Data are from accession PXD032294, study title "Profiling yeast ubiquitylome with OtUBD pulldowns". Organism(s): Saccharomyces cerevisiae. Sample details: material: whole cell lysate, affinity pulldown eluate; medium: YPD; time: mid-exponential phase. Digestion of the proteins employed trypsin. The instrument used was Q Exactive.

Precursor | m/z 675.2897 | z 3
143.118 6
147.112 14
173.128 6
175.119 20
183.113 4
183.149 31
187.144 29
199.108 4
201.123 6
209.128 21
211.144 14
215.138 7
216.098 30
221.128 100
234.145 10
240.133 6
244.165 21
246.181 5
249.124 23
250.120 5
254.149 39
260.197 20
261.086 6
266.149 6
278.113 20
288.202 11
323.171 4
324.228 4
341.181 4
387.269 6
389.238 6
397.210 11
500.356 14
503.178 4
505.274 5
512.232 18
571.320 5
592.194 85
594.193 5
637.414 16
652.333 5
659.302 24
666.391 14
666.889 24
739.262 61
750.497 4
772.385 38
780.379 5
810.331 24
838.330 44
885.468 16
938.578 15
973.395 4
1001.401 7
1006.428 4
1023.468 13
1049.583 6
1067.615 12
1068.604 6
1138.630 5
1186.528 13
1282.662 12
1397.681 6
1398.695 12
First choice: RC[Methylthio]GNDFVYNEEDFEKL [good, 90%]
Mods: methylthio (MMTS) blocking on C2; Error: +1.0 ppm; Protein: General negative regulator of transcription subunit 5 (NOT5, Q12514); Observed mass: 2022.847 Da; Order taken from the database: R1-D5, N9-E10, E11-F13, K15-L16
Peak annotations: y2+ = 260.197, a2+ = 278.113, y3+ = 389.238, y8++ = 512.232, b5+ = 592.194, b6+ = 739.262, y6+ = 780.379, a7+ = 810.331, b7+ = 838.330, a8+ = 973.395, b8+ = 1001.401, y8-NH3+ = 1006.428, y8+ = 1023.468, y9+ = 1186.528